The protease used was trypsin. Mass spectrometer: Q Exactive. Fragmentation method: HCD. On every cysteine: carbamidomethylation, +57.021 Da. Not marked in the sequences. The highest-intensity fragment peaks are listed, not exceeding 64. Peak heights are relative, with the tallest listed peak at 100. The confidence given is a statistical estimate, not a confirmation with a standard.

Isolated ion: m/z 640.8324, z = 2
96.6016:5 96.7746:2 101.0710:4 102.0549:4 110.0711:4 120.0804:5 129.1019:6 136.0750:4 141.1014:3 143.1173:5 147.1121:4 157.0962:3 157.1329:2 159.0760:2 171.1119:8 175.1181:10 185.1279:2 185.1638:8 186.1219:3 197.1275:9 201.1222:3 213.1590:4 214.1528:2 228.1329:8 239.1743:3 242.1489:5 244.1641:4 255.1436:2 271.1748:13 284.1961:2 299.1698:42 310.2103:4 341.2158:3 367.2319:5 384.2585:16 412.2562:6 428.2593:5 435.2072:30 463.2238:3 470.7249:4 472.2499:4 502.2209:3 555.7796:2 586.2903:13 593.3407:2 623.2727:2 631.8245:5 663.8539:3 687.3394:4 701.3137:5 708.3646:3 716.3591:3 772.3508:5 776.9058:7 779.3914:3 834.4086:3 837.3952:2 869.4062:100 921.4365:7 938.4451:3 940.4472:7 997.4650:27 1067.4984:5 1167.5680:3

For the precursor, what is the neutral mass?
By the relation M = (m/z − 1.00728) × 2, M is 1279.650 Da.

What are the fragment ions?
m/z 175.12: y1 +R
m/z 472.25: y4 +PAE
m/z 586.29: y5 +N
m/z 701.31: y6 +D
m/z 772.35: y7 +A
m/z 869.41: y8 +P
m/z 435.21: y8++
m/z 940.45: y9 +A
m/z 470.72: y9++
m/z 997.47: y10 +G
m/z 555.78: y11++ +I
m/z 1167.57: y12 +G
m/z 171.11: b2 +IG
m/z 284.20: b3 +I
m/z 341.22: b4 +G
m/z 412.26: b5 +A
m/z 143.12: a2
m/z 384.26: a5
m/z 631.82: precursor-H2O++
m/z 228.13: internal GIG
m/z 242.15: internal IGA
m/z 299.17: internal GIGA
m/z 102.05: Imm-E

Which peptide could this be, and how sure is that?
IGIGAPADNPAER
How sure: very high, 99%
Competing matches: none

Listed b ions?
b2, b3, b4 and b5.

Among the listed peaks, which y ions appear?
y1, y4, y5, y6, y7, y8, y9, y10, y11 and y12.